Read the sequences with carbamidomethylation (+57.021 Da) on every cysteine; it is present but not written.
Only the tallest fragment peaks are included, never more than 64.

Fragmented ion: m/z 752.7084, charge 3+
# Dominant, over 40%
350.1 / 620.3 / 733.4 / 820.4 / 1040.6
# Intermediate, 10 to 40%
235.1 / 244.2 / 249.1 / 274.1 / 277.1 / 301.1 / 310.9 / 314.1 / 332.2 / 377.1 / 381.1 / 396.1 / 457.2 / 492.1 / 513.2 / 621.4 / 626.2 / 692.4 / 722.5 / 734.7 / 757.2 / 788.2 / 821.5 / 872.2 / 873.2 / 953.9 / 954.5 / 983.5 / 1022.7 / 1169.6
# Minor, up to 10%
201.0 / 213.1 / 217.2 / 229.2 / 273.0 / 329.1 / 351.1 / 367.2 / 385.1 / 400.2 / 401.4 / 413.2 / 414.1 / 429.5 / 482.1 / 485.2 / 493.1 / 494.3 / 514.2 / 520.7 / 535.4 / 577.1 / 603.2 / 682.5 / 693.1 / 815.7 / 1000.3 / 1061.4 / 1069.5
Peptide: IVHYLMDQSEGYSIYGRPK (0.99)
Modified residues: none
Mass error: -0.5 ppm
Backbone bonds with an ion: 16 of 18
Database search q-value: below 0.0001
Protein match: ESX secretion system protein YukB (yukB, C0SPA7)
Assigned peaks:
y5: 620.3
y7: 820.4
b3: 350.1
y6: 733.4
y9: 1040.6
y4: 457.2
b4: 513.2
y2: 244.2
y8: 983.5
y5 13C: 621.4
y7 13C: 821.5
b5: 626.2
y10: 1169.6
b7 or y15^2: 872.2
y17^2: 1022.7
b3-18: 332.2
b6: 757.2
y5^2: 310.9
y16^2: 953.9
y9^2: 520.7
y12^2: 693.1
y4^2: 229.2
y3: 400.2
b2: 213.1
y14^2: 815.7
b3 13C: 351.1
b4 13C: 514.2
b8: 1000.3
b9-18: 1069.5
y5-17: 603.2
a4: 485.2
y6^2: 367.2
b9-18^2: 535.4

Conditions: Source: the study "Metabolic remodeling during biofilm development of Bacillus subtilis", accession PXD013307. Taxonomy: Bacillus subtilis subsp. subtilis NCIB 3610 = ATCC 6051 = DSM 10. Experimental condition: strain: NCIB 3610; material: pellicle biofilm cells; time: 28 h. The proteins had been digested by trypsin. Fragmentation was carried out by HCD. Fragment m/z values are accurate only to about 0.5.